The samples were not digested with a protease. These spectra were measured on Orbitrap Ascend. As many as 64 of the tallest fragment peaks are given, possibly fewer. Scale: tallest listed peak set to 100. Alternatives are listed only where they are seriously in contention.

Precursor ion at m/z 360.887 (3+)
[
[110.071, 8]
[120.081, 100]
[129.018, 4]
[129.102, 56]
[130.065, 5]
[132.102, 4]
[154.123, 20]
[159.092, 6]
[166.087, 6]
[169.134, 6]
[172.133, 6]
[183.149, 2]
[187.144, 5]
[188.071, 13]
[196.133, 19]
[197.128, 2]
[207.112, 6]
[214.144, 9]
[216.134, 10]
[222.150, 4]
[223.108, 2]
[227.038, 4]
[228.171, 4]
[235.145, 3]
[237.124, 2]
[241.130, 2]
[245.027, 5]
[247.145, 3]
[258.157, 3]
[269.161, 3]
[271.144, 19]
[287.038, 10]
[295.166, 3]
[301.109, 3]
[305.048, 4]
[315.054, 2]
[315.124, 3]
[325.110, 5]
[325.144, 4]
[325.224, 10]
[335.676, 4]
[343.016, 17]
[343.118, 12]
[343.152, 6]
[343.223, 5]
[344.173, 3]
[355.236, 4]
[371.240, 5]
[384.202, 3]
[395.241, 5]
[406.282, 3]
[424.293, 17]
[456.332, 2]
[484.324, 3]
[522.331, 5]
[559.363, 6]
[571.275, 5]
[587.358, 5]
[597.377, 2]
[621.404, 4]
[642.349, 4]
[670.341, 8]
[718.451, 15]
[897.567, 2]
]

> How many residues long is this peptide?
It has 9 residues.

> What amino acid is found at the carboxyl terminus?
Residue: leucine or isoleucine (L/I).

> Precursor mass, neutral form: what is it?
Using (m/z − 1.00728) × 3, the mass is 1079.639 Da.

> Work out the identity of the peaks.
132.102 -> y1 +I | 295.166 -> y2 +Y | 522.331 -> y4 +KV | 621.404 -> y5 +V | 718.451 -> y6 +P | 207.112 -> a2 | 325.224 -> internal-KPV | 424.293 -> internal-PVKV | 587.358 -> internal-PVKVY | 120.081 -> Imm-F

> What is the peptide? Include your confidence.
{"FSKPVKVYI": "very strong"}

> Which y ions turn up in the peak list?
y1, y2, y4, y5 and y6.

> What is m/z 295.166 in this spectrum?
m/z 295.166, ion y2, the last 2 residues (YI), charge 1+.